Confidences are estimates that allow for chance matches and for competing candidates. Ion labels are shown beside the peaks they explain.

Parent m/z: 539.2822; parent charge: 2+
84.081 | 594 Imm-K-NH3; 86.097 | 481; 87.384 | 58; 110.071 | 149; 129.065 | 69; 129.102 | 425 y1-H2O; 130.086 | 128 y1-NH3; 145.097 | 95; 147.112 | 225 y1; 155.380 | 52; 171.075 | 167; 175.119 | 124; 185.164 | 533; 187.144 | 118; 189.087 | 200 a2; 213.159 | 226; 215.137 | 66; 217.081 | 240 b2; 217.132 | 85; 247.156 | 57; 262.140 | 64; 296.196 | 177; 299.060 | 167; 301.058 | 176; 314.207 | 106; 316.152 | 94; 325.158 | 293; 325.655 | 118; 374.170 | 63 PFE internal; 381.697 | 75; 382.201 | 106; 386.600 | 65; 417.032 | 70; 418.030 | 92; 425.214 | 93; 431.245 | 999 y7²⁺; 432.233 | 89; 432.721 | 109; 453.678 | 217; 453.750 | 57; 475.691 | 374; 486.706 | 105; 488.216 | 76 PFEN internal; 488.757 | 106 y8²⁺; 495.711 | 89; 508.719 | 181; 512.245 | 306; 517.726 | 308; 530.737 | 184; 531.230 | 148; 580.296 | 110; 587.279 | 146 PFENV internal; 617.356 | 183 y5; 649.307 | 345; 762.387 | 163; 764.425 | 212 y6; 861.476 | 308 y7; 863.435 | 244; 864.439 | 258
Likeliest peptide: TDPFENVKK, probability 99%
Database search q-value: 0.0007
Organism: Bacillus atrophaeus
Residues the ladder does not order: E5-K8
Likely interfering peptide: LVTLHSSYR/2 at m/z 538.30, with y1 175.119, b2 213.159, b3 314.207, y3 425.214, y4 512.245, y6 762.387, y7 863.435

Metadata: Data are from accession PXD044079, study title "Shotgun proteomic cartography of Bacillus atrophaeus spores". The sample material stems from Bacillus atrophaeus ATCC 9372. Sample conditions: strain: ATCC 9372; material: spores; extract: SDS-PAGE single band, trypsin digest. The peptides come from proteins digested with trypsin. Acquisition was done on Q Exactive HF.